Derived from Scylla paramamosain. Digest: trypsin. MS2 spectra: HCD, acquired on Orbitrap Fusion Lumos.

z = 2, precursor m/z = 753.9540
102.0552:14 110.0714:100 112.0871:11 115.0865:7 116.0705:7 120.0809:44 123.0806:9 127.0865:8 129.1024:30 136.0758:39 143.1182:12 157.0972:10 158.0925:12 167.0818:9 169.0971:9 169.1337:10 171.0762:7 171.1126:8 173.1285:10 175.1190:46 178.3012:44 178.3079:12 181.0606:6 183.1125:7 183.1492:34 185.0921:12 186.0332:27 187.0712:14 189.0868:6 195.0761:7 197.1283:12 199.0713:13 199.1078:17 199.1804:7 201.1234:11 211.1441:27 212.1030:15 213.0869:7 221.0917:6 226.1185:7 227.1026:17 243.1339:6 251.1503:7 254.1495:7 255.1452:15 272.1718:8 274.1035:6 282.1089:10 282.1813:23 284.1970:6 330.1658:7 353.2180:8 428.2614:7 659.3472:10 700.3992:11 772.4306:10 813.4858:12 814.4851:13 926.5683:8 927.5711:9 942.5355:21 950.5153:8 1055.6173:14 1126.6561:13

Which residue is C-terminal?
It is arginine (R).

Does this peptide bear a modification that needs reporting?
No reportable modification.

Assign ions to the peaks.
{"imm(R-NH3)": 112.0871, "a2+": 143.1182, "y1-NH3+": 158.0925, "b2+": 171.1126, "y1+": 175.1190, "y2-NH3+": 255.1452, "y2+": 272.1718, "y6+": 659.3472, "y7+": 772.4306, "y9+": 942.5355, "y10+": 1055.6173, "y11+": 1126.6561}

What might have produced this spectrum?
AVPLALGLISVSNPR - almost certain

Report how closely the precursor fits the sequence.
Calculated m/z 753.9538 implies an error of +0.3 ppm.

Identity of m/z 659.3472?
The ion observed at m/z 659.3472 is y6+. It represents the last 6 residues (SVSNPR), charge 1+.

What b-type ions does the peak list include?
b2.